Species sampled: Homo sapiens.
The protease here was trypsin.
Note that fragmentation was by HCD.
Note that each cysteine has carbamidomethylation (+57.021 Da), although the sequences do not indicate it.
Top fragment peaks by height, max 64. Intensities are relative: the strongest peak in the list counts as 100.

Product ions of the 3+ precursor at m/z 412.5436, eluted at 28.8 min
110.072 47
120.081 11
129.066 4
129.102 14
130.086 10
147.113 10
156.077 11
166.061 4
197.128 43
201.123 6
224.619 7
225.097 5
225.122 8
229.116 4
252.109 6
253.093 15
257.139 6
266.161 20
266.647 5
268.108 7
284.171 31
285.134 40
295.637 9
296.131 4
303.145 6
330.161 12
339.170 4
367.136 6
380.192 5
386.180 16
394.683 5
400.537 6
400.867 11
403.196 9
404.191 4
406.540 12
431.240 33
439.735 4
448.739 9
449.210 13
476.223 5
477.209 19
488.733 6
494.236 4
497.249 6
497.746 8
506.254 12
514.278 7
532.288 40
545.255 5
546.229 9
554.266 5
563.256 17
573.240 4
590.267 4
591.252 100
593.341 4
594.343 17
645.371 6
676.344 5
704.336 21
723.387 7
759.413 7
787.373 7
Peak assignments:
| m/z | ion |
|---|---|
| 110.07 | imm(H) |
| 120.08 | imm(F) |
| 129.10 | y1-H2O |
| 130.09 | y1-NH3 |
| 147.11 | y1 |
| 197.13 | a2 |
| 225.10 | internal-DH-CO |
| 225.12 | b2 |
| 252.11 | internal-HN |
| 253.09 | internal-DH |
| 257.14 | internal-FH-CO |
| 266.16 | y2-H2O |
| 266.65 | y4^2+ |
| 284.17 | y2 |
| 285.13 | internal-FH |
| 296.13 | b5^2+ |
| 367.14 | internal-DHN |
| 386.18 | internal-TFH |
| 394.68 | b7-NH3^2+ |
| 403.20 | b7^2+ |
| 406.54 | precursor-H2O^3+ |
| 431.24 | y3 |
| 439.74 | y7-H2O^2+ |
| 448.74 | y7^2+ |
| 477.21 | b4 |
| 497.25 | y8-H2O^2+ |
| 506.25 | y8^2+ |
| 514.28 | y4-H2O |
| 532.29 | y4 |
| 545.26 | b9^2+ |
| 563.26 | a5 |
| 573.24 | b5-H2O |
| 591.25 | b5 |
| 645.37 | y5 |
| 676.34 | a6 |
| 704.34 | b6 |
| 759.41 | y6 |
| 787.37 | b7-H2O |
Peptide matches:
#1 [Gln->pyro-Glu]-QLDHNLTFHK 99%
Mods: cyclisation to pyroglutamate on the N-terminus
Elemental formula: C56H82N16O16
Share of listed intensity explained: 78%
Cleavages seen: 8 of 9
Species: Homo sapiens
Observed mass: 1234.609 Da